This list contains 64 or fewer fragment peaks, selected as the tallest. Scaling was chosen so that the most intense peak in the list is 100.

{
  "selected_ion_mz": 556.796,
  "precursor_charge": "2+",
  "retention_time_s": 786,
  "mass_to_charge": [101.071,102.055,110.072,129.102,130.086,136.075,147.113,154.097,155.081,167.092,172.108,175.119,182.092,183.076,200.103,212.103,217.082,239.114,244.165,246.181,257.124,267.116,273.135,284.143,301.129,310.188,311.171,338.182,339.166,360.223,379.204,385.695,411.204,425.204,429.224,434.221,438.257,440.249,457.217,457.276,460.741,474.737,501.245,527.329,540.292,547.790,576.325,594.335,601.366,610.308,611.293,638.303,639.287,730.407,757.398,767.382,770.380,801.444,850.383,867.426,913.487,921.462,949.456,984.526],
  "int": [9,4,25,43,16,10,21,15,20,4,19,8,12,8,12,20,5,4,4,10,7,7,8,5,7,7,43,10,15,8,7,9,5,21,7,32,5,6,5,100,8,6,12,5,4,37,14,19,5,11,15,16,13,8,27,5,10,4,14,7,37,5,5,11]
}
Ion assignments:
y1 +K 147.113
y2 +V 246.181
y3 +N 360.223
y4 +P 457.276
y5 +H 594.335
y6 +Y 757.398
y6^2 379.204
y8 +GV 913.487
y9 +A 984.526
b2 +QA 200.103
b3 +G 257.124
y1-H2O 129.102
y1-NH3 130.086
y4-NH3 440.249
b2-H2O 182.092
b2-NH3 183.076
b3-H2O 239.114
b4-H2O 338.182
b4-NH3 339.166
b5-H2O 501.245
b6-H2O 638.303
b6-NH3 639.287
b8-NH3 850.383
b8-H2O^2 425.204
b9-NH3 949.456
b9-H2O^2 474.737
a1 101.071
a2 172.108
prec-H2O^2 547.790
int(PN) 212.103
int(YH-CO) 273.135
int(YH) 301.129
int(PNV) 311.171
int(GVYH) 457.217
imm. H 110.072
imm. Y 136.075
Proposed peptide: QAGVYHPNVK
How sure: near certain, 99%
Molecular formula: C50H77N15O14
Intensity explained: 73%
Backbone bonds with an ion: 9 of 9
From protein: Cytosolic 5'-nucleotidase 3A (NT5C3A, Q9H0P0)
Taxon: Homo sapiens

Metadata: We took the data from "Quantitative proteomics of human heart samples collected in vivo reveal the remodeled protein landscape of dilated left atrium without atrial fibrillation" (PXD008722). Sample origin: Homo sapiens. The sample: material: right atrium biopsy; clinical group: mitral valve regurgitation; fraction: 1. Proteins were proteolysed with trypsin. Precursors were fragmented using HCD; instrument: Q Exactive.